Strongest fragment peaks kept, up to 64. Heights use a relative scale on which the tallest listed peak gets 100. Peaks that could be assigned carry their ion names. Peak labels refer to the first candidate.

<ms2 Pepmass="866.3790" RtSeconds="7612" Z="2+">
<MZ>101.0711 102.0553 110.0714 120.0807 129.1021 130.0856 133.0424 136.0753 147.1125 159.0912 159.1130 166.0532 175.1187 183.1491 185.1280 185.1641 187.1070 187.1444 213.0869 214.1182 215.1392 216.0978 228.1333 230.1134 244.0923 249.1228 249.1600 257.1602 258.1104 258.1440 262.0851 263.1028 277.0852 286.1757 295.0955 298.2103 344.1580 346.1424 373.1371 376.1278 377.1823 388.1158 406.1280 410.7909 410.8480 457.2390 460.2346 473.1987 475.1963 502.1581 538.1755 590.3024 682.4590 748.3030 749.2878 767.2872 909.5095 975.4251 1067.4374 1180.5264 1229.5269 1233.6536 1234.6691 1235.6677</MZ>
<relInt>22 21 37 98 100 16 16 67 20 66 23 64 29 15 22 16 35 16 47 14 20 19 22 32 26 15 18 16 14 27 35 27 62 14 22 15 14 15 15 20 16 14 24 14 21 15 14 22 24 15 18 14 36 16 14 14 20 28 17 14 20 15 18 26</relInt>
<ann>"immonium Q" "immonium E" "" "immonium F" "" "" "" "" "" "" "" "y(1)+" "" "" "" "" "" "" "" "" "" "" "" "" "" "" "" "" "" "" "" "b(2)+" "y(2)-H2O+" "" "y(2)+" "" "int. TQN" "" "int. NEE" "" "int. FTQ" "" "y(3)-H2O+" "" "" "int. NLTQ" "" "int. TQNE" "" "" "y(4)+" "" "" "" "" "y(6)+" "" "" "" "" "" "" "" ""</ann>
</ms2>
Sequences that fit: {"FDFTQVNLTQNEEM[Oxidation]": "fairly confident, 90%"}
Modifications: oxidation on M14; Molecular formula: C74H110N18O28S; Theoretical neutral mass: 1730.7458 Da; Precursor error: -1.3 ppm; Explained intensity: 28%; Source protein: Rab GDP dissociation inhibitor (DPMN_121140, A0A9D4GSZ6); Residues: 430-443; Neutral mass: 1730.743 Da; Order not shown by the fragments: F1-D2, F3-L8, T9-Q10, N11-E12

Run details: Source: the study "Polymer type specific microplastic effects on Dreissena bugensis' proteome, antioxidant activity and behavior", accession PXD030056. The sample is from Dreissena rostriformis bugensis. Recorded for this sample: material: digestive gland. enzyme=trypsin. Note that the instrument was Q Exactive HF-X.